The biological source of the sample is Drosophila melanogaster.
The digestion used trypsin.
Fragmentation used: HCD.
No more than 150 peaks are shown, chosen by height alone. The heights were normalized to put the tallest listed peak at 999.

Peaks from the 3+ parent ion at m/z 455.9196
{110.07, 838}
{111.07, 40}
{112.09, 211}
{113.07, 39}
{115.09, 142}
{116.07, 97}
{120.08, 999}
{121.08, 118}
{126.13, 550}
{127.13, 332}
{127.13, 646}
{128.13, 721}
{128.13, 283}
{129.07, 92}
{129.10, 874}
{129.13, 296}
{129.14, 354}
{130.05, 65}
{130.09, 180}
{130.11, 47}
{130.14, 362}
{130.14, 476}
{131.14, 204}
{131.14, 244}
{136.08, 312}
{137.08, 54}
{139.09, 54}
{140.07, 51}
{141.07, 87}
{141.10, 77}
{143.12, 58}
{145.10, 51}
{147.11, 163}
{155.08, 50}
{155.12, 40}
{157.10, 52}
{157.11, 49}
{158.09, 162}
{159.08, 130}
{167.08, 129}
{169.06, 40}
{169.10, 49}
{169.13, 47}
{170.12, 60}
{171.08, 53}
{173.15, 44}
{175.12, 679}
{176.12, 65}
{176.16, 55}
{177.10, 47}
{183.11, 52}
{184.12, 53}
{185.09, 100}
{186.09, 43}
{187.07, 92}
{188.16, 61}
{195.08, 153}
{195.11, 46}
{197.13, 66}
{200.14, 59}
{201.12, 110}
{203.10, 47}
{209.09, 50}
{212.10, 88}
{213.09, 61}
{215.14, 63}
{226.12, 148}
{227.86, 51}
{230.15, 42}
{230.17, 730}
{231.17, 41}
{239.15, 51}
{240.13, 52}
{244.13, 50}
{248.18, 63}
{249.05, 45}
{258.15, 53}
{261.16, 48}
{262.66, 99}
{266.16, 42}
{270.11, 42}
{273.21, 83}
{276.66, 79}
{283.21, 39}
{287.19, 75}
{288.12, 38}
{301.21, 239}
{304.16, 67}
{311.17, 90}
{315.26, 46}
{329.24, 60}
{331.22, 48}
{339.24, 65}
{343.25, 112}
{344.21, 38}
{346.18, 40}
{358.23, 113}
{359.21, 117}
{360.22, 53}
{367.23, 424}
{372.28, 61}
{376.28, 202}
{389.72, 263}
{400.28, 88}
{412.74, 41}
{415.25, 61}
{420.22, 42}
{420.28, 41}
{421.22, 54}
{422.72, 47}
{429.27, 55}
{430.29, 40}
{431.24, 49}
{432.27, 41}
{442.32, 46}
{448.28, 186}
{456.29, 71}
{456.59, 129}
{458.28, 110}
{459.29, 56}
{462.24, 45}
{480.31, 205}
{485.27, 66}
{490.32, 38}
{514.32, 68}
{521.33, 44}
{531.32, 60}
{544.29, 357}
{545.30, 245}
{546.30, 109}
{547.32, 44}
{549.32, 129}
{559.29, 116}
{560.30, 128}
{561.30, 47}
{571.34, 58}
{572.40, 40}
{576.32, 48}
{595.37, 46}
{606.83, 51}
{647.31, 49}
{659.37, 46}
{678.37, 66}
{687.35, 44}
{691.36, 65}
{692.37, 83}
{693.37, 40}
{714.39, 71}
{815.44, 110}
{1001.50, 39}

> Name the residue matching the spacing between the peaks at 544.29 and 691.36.
Observed 147.07, residue mass 147.07, matched to phenylalanine (F).

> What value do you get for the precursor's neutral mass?
1364.737 Da, found by subtracting 1.00728 from the m/z and multiplying the difference by 3.

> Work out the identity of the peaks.
112.09 = immonium R-NH3; 120.08 = immonium F; 121.08 = immonium F 13C; 126.13 = tag reporter; 127.13 = tag reporter; 127.13 = tag reporter; 128.13 = tag reporter; 128.13 = tag reporter; 129.13 = tag reporter; 129.14 = tag reporter; 130.14 = tag reporter; 130.14 = tag reporter; 131.14 = tag reporter; 131.14 = tag reporter; 157.11 = y(1)-H2O; 158.09 = y(1)-NH3; 175.12 = y(1); 176.12 = y(1) 13C; 226.12 = internal-VGS-H2O; 230.17 = cleaved tag; 231.17 = cleaved tag 13C; 244.13 = internal-VGS; 331.22 = y(2); 358.23 = b(1); 429.27 = b(2); 432.27 = y(3); 544.29 = b(3); 545.30 = b(3) 13C; 546.30 = b(3) 13C2; 559.29 = y(5)-NH3; 576.32 = y(5); 691.36 = b(4)

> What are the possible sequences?
(+229.16)-QADFVGSTRR
Confidence: almost certain
Alternative assignments: none

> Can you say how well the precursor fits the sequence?
m/z calculated: 455.9194. Resulting error: +0.5 ppm.

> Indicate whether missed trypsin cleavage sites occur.
Cleavage was missed after R9, for a total of 1.